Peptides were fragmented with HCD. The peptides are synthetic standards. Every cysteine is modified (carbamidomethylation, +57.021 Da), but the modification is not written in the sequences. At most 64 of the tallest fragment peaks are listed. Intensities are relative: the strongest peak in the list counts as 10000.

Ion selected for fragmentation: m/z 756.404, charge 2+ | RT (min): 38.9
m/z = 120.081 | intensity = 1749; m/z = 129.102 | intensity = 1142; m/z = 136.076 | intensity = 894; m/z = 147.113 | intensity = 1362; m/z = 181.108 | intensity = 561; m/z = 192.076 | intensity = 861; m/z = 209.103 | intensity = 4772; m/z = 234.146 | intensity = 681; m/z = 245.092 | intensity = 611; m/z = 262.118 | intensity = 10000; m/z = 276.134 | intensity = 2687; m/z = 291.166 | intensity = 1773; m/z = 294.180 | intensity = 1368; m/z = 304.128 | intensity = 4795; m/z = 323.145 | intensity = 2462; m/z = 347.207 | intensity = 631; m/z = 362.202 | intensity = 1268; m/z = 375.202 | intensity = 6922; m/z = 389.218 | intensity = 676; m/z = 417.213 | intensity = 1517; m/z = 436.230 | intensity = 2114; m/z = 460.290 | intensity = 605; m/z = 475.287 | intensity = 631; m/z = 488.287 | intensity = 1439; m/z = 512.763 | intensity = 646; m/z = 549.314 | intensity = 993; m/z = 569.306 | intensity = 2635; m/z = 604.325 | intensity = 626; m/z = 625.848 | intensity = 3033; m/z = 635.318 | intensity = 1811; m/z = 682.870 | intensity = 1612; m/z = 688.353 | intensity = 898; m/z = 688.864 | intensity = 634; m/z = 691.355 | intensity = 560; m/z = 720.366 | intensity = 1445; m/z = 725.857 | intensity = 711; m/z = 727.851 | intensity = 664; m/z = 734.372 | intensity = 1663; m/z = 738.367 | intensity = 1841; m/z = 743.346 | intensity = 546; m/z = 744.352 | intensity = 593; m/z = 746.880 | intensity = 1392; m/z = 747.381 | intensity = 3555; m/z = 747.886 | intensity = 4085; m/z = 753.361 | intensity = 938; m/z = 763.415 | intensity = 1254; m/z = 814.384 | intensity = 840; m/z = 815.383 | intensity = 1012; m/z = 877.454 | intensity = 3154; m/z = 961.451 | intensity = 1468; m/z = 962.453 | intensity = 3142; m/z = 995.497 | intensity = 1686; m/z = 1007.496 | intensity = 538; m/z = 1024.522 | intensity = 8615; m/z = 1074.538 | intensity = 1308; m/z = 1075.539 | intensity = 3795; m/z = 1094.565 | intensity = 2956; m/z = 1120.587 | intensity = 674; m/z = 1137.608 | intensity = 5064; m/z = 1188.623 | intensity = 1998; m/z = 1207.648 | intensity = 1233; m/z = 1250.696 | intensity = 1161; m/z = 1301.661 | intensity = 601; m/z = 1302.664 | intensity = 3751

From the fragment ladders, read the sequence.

Precursor neutral mass is 1510.793 Da (m/z 756.404, charge state 2+).

y-ion series, C-terminus onward, starting at 19.018 (water plus a proton):
y1 147.113: +128.095 = K
y2 234.146: +87.033 = S
y3 291.166: +57.020 = G
y4 362.202: +71.036 = A
y5 475.287: +113.085 = L/I
y6 635.318: +160.031 = C(+57.02)
y7 763.415: +128.097 = K
y8 877.454: +114.039 = N
y9 1024.522: +147.068 = F
y10 1137.608: +113.086 = L/I
y11 1250.696: +113.088 = L/I
What is left from the last y ion to MH+: 261.10 = a gap that may be F + N (this step gives no order)

Stepping through the b ions from the N-terminus, beginning from a proton (1.007):
b2 262.118: +261.111 = a gap that may be F + N (this step gives no order)
b3 375.202: +113.084 = L/I
b4 488.287: +113.085 = L/I

That gives [261.111]LLFNKCLAGSK; these steps do not settle the rest. Any L could be I.

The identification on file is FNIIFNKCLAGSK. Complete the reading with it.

- FN: calculated 261.111, observed 261.111
The whole peptide comes to 1510.797 Da, against 1510.793 measured.

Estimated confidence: 99%
Fragment assignments: y1 147.113; y2 234.146; y3 291.166; y4 362.202; y5 475.287; y6 635.318; y7 763.415; y8 877.454; y9 1024.522; y9(2+) 512.763; y10 1137.608; y10(2+) 569.306; y11 1250.696; y11(2+) 625.848; y12(2+) 682.870; b2 262.118; b3 375.202; b4 488.287; y1-18 129.102; y9-17 1007.496; y10-17 1120.587; b2-17 245.092; a3 347.207; a4 460.290; parent-17(2+) 747.886; imm(F) 120.081